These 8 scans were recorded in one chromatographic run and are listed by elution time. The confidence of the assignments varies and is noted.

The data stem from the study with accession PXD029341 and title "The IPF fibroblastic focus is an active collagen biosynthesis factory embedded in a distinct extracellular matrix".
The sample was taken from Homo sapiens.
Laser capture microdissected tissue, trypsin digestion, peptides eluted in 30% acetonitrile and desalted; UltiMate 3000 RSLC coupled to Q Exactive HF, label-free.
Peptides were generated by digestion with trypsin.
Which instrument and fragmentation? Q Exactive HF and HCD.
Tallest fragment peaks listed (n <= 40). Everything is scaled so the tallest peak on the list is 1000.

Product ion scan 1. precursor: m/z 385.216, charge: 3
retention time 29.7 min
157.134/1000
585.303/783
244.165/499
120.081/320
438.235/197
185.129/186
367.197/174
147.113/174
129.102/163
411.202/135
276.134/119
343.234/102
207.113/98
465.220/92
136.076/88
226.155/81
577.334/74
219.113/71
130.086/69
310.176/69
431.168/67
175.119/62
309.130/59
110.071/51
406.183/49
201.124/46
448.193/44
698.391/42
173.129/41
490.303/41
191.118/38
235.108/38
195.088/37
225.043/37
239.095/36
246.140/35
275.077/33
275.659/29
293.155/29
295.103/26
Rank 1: none found

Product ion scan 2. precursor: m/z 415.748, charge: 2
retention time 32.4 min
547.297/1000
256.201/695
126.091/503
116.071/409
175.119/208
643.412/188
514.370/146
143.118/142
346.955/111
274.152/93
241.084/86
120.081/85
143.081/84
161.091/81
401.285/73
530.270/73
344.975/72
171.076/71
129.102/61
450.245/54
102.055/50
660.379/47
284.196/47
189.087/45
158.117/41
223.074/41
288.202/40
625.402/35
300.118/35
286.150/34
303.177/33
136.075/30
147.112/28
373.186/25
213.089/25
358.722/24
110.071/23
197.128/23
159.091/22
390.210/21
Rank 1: no confident match

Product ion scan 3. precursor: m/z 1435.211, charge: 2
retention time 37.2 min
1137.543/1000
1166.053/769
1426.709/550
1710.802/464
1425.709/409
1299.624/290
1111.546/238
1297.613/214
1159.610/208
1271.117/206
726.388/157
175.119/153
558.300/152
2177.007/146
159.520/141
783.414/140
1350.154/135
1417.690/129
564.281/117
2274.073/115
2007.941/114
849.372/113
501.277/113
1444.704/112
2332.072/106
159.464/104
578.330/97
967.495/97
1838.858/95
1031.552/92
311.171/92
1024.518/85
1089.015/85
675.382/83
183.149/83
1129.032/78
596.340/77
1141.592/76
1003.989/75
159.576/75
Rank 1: unknown

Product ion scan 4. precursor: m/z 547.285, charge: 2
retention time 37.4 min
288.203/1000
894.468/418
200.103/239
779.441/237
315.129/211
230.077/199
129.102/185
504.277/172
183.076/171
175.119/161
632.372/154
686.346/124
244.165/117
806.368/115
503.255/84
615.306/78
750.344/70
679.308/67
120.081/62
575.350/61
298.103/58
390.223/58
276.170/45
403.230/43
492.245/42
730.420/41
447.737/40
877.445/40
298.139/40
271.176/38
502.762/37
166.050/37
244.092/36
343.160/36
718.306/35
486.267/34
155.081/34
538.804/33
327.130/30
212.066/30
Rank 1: unassigned

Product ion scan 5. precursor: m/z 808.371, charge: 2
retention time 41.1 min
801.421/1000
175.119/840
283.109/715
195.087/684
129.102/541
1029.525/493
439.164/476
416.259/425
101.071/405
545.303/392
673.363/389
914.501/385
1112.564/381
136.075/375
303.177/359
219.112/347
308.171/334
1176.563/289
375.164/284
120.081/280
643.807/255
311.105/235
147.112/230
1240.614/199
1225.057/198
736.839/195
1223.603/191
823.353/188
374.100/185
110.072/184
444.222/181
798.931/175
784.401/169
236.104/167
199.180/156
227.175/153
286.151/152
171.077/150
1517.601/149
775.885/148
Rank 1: no reliable match
A peptide near this m/z would explain some peaks: M(+15.99)YQM(+15.99)DIQQELQR, charge 2, m/z 807.87; its peaks: y1 175.119, y2 303.177, b2 311.105, y3 416.259, b3 439.164, y4 545.303, y5 673.363, y6 801.421, y7 914.501, y8 1029.525, y9 1176.563

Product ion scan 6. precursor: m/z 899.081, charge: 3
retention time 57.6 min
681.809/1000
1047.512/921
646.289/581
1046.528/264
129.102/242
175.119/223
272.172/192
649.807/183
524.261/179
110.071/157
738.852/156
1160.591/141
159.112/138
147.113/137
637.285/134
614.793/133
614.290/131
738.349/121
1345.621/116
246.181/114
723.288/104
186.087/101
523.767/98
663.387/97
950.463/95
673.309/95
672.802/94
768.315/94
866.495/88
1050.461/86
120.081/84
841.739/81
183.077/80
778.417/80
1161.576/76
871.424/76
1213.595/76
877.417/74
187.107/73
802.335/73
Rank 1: unknown

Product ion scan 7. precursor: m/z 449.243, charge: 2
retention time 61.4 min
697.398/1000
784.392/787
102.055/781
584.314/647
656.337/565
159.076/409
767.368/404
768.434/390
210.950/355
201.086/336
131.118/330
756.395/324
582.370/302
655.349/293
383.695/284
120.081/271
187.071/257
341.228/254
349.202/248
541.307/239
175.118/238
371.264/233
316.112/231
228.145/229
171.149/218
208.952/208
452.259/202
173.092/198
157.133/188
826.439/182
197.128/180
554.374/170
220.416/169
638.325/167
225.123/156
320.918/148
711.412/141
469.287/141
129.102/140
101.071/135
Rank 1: unassigned

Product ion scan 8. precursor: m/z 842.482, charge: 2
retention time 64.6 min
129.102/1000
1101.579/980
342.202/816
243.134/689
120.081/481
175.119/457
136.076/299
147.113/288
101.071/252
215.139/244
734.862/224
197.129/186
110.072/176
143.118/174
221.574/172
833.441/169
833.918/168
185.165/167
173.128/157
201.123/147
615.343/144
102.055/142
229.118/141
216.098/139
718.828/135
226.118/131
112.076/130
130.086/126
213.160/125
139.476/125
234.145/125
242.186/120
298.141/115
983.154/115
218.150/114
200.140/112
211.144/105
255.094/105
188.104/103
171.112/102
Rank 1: IEVIKPGDLGVDLTSK (prob. 85%)
Elemental formula: C75H130N18O25 | Bonds covered: 6 of 15
Identified fragments:
129.102/1000 "y1-H2O"
1101.579/980 "y11"
342.202/816 "b3"
243.134/689 "b2"
120.081/481 "unassigned"
175.119/457 "unassigned"
136.076/299 "unassigned"
147.113/288 "y1"
101.071/252 "unassigned"
215.139/244 "a2"
734.862/224 "unassigned"
197.129/186 "unassigned"
110.072/176 "unassigned"
143.118/174 "unassigned"
221.574/172 "unassigned"
833.441/169 "unassigned"
833.918/168 "unassigned"
185.165/167 "unassigned"
173.128/157 "unassigned"
201.123/147 "unassigned"
615.343/144 "y12++"
102.055/142 "E immonium"
229.118/141 "unassigned"
216.098/139 "unassigned"
718.828/135 "unassigned"
226.118/131 "unassigned"
112.076/130 "unassigned"
130.086/126 "y1-NH3"
213.160/125 "unassigned"
139.476/125 "unassigned"
234.145/125 "y2"
242.186/120 "unassigned"
298.141/115 "unassigned"
983.154/115 "unassigned"
218.150/114 "unassigned"
200.140/112 "unassigned"
211.144/105 "unassigned"
255.094/105 "unassigned"
188.104/103 "unassigned"
171.112/102 "unassigned"